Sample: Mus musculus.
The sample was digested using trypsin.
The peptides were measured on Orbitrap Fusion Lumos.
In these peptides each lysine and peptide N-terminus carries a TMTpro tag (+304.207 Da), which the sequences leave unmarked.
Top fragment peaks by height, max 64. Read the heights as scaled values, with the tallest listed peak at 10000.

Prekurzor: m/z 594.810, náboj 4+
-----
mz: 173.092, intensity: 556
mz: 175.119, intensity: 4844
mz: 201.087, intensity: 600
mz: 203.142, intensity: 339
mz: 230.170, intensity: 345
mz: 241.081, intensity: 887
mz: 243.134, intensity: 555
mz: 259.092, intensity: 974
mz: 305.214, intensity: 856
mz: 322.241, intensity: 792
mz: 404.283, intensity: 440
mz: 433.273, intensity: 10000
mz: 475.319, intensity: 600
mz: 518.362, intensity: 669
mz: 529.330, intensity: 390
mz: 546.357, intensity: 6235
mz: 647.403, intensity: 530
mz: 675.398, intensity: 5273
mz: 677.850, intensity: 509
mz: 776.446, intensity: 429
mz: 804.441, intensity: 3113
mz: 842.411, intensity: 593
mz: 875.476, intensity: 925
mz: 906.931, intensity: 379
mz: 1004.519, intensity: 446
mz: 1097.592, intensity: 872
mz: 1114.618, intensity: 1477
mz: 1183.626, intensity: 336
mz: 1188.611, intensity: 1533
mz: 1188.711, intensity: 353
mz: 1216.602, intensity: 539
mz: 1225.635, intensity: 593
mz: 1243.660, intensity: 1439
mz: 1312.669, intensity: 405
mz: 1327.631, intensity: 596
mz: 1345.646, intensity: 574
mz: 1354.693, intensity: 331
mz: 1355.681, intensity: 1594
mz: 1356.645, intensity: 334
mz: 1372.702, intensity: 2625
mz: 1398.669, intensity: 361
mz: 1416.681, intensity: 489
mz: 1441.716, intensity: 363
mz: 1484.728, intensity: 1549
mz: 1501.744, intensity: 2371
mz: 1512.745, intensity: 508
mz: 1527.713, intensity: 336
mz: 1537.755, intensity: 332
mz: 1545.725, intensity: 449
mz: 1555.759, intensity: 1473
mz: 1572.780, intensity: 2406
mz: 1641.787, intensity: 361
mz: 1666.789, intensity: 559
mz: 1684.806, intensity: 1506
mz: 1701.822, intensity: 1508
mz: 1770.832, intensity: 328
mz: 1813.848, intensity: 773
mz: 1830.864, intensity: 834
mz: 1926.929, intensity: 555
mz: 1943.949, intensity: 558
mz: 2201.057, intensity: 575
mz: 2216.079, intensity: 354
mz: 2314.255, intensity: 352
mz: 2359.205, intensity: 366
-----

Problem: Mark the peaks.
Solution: 175.12 is y1, 1114.62 is y9, 1243.66 is y10, 1372.70 is y11, 1501.74 is y12, 1572.78 is y13, 1701.82 is y14, 1830.86 is y15, 1943.95 is y16, 433.27 is b1, 546.36 is b2, 675.40 is b3, 804.44 is b4, 875.48 is b5, 1004.52 is b6, 1097.59 is y9-17, 1354.69 is y11-18, 1355.68 is y11-17, 677.85 is y11-18(2+), 1484.73 is y12-17, 1555.76 is y13-17, 1684.81 is y14-17, 842.41 is y14-18(2+), 1813.85 is y15-17, 906.93 is y15-18(2+), 1926.93 is y16-17, 529.33 is b2-17, 518.36 is a2, 647.40 is a3, 776.45 is a4, 1188.61 is p(2+), 173.09 is internal EA-28, 201.09 is internal EA, 241.08 is internal EE-18, 243.13 is internal LE, 259.09 is internal EE, 305.21 is intact tag

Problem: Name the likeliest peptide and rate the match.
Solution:
* QLEEAEEESQRINANRR (firm, 99%)

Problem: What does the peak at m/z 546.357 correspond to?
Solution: m/z 546.357 corresponds to b2, i.e. the first 2 residues (QL), charge 1+.

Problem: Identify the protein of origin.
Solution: Myosin-11 (Myh11, Q69ZX3), residues 1897 to 1913.